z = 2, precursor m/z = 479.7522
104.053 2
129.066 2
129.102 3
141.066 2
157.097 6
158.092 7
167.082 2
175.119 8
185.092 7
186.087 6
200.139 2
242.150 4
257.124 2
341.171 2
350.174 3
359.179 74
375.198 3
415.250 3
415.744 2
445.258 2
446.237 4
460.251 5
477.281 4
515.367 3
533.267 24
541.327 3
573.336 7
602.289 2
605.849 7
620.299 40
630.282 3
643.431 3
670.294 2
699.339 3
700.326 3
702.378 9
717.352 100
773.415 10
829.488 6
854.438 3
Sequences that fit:
  AGIPSSAAER, probability 99%
PTMs: none
Monoisotopic mass: 957.4880 Da
Mass error: +2.0 ppm
Bonds covered: 7 of 9
Protein: OmpA/MotB domain protein (Amuc_1512, B2ULE6)
Residues: 389-398
Neutral mass: 957.490 Da
Matched peaks:
  129.066 b2
  157.097 int PS-CO
  158.092 y1-NH3
  167.082 int PS-H2O
  175.119 y1
  185.092 int PS
  242.150 b3
  350.174 y7-H2O++
  359.179 y7++
  375.198 y3
  446.237 y4
  533.267 y5
  602.289 y6-H2O
  620.299 y6
  699.339 y7-H2O
  700.326 y7-NH3
  717.352 y7

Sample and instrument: Organism of origin: Akkermansia muciniphila ATCC BAA-835. Sample details: strain: MucT (ATCC BAA-835); material: cells; medium: basal medium; treatment: vehicle control; time: 21 h. Digestion: trypsin. The mass spectrometer used was Orbitrap Exploris 480, with HCD as the fragmentation method.